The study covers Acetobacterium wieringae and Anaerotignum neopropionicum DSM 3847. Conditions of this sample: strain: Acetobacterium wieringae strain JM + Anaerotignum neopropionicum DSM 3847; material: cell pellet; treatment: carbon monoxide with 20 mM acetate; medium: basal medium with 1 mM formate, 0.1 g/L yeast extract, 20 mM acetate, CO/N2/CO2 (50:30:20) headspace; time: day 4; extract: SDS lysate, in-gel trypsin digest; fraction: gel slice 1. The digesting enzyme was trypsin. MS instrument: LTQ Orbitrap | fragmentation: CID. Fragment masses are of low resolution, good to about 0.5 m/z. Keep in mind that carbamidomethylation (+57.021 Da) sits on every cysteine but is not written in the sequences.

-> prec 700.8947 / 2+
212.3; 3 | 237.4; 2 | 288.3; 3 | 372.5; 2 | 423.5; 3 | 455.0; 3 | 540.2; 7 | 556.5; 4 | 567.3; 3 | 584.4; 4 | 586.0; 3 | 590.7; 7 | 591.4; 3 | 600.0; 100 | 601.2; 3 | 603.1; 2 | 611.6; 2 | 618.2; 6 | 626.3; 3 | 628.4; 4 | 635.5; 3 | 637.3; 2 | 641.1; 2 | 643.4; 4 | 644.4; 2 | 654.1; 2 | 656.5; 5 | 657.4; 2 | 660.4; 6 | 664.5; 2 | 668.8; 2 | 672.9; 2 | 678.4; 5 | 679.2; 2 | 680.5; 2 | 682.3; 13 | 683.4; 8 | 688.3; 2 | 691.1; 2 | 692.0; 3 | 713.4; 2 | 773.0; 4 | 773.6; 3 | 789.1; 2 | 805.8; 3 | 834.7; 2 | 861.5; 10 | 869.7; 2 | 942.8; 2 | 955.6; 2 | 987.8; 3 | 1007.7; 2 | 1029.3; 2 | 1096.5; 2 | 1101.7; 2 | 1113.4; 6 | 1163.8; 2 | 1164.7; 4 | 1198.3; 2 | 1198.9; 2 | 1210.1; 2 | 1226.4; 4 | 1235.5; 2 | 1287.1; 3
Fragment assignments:
y2: 288.3
y5: 660.4
y6: 773.6
y10 2+: 600.0
b6: 628.4
b10: 1113.4
b11: 1226.4
y5-NH3: 643.4
precursor-H2O 2+: 692.0
y5-NH3 iso1: 644.4
Best candidate: AMPNTLIQMLLR
Match confidence: confident
Could also be: none
Formula: C61H109N17O16S2
Theoretical neutral mass: 1399.7680 Da
Intensity explained: 45%
Backbone bonds with an ion: 5 of 11
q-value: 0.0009
From protein: Pyruvate carboxylase (cfiB, A0A136WG67)
Protein positions: 608-619
Protein's organism: Anaerotignum neopropionicum